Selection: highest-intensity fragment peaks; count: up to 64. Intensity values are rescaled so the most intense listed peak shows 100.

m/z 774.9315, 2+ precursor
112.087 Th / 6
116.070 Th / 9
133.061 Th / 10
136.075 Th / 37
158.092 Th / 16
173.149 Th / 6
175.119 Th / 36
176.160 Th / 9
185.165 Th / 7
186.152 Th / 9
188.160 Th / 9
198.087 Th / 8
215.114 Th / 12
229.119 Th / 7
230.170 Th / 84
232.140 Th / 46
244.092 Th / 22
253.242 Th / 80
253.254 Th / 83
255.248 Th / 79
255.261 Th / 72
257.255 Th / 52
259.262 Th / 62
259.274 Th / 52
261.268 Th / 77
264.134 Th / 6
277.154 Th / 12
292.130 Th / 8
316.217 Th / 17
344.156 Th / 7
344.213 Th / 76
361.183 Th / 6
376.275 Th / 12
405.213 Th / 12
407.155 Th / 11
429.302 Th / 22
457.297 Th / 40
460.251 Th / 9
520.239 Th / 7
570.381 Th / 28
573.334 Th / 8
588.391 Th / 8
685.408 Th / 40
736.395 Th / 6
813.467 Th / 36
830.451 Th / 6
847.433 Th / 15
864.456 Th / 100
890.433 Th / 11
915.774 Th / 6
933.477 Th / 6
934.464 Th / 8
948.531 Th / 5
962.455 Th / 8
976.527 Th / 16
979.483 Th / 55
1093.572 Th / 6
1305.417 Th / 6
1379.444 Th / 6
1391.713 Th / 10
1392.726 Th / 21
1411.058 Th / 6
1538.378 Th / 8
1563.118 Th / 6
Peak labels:
  175.119 y1 +R
  232.140 y2 +G
  361.183 y3 +E
  460.251 y4 +V
  573.334 y5 +L
  736.395 y6 +Y
  864.456 y7 +Q
  979.483 y8 +N[Deamidated]
  344.213 b1 +[TMT6plex]-N
  457.297 b2 +I
  570.381 b3 +L
  685.408 b4 +N[Deamidated]
  813.467 b5 +Q
  976.527 b6 +Y
  158.092 y1-NH3
  215.114 y2-NH3
  344.156 y3-NH3
  847.433 y7-NH3
  962.455 y8-NH3
  316.217 a1
  429.302 a2
  948.531 a6
  229.119 int. LN[Deamidated]
  244.092 int. N[Deamidated]Q
  264.134 int. QY-CO
  277.154 int. YL
  292.130 int. QY
  405.213 int. QYL
  407.155 int. N[Deamidated]QY
  520.239 int. LN[Deamidated]QY
  112.087 R-NH3 immonium
  136.075 Y immonium
  230.170 tag ion
Candidates, best first:
1) [TMT6plex]-NILN[Deamidated]QYLVEGR	almost certain, 99%
Calculated monoisotopic mass: 1547.8510 Da
Explained intensity: 52%
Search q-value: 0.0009
From protein: Translocon-associated protein subunit beta (MGAL_10B021019, A0A8B6E3A2)
Taxon: Mytilus galloprovincialis

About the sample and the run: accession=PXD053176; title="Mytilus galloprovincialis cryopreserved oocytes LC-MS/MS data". The material is from Mytilus galloprovincialis. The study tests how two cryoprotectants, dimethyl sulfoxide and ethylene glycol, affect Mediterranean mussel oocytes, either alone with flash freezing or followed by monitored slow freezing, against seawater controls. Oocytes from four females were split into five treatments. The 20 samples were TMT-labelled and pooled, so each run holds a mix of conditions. Conditions of this sample: material: oocytes; multiplexed conditions: seawater control, DMSO 1.5 M, ethylene glycol 1.5 M, each cryoprotectant with flash freezing or monitored slow freezing; fraction: 3. Cleaved with trypsin. Mass spectrometer: LTQ Orbitrap Elite.